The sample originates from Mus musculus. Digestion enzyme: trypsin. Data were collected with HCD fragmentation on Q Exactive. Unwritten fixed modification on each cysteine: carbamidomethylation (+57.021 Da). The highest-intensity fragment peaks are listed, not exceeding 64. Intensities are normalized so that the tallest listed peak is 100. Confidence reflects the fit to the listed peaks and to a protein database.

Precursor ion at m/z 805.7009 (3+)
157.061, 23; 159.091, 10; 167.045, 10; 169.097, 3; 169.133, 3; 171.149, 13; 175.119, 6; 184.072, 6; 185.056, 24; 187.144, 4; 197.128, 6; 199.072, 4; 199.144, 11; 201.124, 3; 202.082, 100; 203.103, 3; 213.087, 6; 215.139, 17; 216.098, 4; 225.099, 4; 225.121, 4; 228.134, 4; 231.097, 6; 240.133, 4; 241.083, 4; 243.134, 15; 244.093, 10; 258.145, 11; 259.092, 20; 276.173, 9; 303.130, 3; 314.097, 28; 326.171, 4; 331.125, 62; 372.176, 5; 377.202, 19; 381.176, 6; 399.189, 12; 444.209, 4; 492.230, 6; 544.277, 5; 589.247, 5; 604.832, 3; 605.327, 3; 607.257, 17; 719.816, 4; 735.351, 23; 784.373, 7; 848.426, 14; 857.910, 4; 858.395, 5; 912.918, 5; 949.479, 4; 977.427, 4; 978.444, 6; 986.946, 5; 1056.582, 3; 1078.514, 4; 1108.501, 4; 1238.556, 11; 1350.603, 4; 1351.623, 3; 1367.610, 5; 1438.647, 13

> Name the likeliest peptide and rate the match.
SNELEEFKAECETLKDDTEK - 99%

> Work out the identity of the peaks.
184.072 → b2-H2O+
185.056 → b2-NH3+
187.144 → int TL-CO
197.128 → int TL-H2O
202.082 → b2+
203.103 → int ET-CO
213.087 → int ET-H2O
215.139 → int TL
216.098 → int NE-CO
225.121 → int EL-H2O
231.097 → int ET
241.083 → int EE-H2O
243.134 → int EL
244.093 → int NE
258.145 → y2-H2O+
259.092 → int EE
303.130 → a3+
314.097 → b3-NH3+
331.125 → b3+
372.176 → int ELE
377.202 → y3+
444.209 → b4+
492.230 → y4+
589.247 → y5-H2O+
607.257 → y5+
719.816 → y12++
735.351 → y6+
912.918 → y15-H2O++
949.479 → y8+
1238.556 → y10+
1367.610 → y11+
1438.647 → y12+